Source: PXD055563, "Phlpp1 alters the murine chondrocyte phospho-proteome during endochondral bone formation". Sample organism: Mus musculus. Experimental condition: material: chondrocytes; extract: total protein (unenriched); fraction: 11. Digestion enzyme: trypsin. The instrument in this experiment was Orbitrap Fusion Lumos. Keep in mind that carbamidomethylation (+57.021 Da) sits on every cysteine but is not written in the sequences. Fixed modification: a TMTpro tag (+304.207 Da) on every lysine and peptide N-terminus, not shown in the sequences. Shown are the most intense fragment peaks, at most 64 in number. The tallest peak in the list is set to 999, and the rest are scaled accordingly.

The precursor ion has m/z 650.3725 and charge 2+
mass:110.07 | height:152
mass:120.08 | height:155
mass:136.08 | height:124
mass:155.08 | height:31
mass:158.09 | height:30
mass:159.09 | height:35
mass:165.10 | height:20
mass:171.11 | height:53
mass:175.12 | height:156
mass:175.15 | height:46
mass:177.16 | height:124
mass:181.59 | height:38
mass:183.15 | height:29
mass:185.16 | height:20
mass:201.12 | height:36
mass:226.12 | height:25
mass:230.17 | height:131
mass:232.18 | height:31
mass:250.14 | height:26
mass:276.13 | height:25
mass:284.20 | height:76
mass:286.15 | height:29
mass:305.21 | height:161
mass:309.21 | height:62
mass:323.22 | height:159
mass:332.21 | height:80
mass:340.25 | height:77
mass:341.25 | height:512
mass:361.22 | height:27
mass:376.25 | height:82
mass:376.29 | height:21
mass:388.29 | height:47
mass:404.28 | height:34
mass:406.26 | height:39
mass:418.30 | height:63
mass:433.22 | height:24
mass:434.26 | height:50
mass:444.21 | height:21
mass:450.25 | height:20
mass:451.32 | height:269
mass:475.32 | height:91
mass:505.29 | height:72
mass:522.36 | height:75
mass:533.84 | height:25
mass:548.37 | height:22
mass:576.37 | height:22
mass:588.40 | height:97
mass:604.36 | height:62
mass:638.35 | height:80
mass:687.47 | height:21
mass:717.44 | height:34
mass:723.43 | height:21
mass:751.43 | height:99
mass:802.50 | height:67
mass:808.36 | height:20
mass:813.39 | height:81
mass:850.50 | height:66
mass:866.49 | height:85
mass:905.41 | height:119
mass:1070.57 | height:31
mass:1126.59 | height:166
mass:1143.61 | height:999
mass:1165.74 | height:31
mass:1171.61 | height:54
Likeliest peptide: EFGLVFQR, probability 90%
Mods: only the fixed ones | Calculated monoisotopic mass: 1298.7308 Da | Matched intensity: 18% | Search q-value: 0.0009 | From protein: General transcription factor IIH subunit 4 (Gtf2h4, O70422) | Protein's organism: Mus musculus | Order not shown by the fragments: F2-G3, F6-Q7
Marked peaks:
y1: 175.12
y3: 450.25
y7: 866.49
b1: 434.26
b3: 638.35
b4: 751.43
b5: 850.50
y1-17: 158.09
y2-17: 286.15
y3-17: 433.22
a1: 406.26
a4: 723.43
imm F: 120.08
intact tag: 305.21